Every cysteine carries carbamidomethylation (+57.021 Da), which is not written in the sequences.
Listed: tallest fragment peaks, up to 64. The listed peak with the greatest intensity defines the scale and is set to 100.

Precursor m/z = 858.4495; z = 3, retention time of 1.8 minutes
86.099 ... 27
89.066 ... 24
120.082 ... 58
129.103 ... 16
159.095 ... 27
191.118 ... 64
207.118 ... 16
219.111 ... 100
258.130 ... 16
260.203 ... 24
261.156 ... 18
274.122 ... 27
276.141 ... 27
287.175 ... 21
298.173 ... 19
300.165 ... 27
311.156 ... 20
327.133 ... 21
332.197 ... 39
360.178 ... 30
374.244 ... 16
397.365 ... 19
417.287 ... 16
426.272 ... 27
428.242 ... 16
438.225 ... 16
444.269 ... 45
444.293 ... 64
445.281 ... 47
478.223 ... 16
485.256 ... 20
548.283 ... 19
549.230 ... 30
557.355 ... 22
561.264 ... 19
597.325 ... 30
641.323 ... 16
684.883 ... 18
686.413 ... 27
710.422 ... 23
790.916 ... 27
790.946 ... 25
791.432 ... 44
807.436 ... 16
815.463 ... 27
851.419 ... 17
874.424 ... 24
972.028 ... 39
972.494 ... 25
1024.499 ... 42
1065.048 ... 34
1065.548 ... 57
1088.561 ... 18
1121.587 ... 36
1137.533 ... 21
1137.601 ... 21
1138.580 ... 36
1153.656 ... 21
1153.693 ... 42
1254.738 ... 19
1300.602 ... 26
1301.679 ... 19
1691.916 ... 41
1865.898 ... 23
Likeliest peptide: AFILWSFQPDNTPLKEEIPSIK
Confidence in the match: 99%
Matched intensity: 47%
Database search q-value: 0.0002
Species: Helicobacter pylori
Measured neutral mass: 2572.327 Da
Order taken from the database: A1-F2, S6-Q8, P9-D10, P13-K15, P19-K22
Fragment matches:
86.10  immonium L/I
120.08  immonium F
129.10  y1-18
159.10  immonium W
191.12  a2
219.11  b2
332.20  b3
374.24  int FIL
417.29  a4
426.27  y4-18
445.28  b4
557.36  y5
597.33  int PLKEE
684.88  y12(2+)
686.41  y6
790.92  y14(2+)
815.46  y7
972.03  y17(2+)
1065.05  y18(2+)
1065.55  b18(2+)
1121.59  y19(2+)
1153.69  y10
1254.74  y11
1691.92  y15-17

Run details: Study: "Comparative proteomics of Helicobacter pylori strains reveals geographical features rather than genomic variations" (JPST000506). Conditions of this sample: organism: Helicobacter pylori. Proteins were proteolysed with trypsin.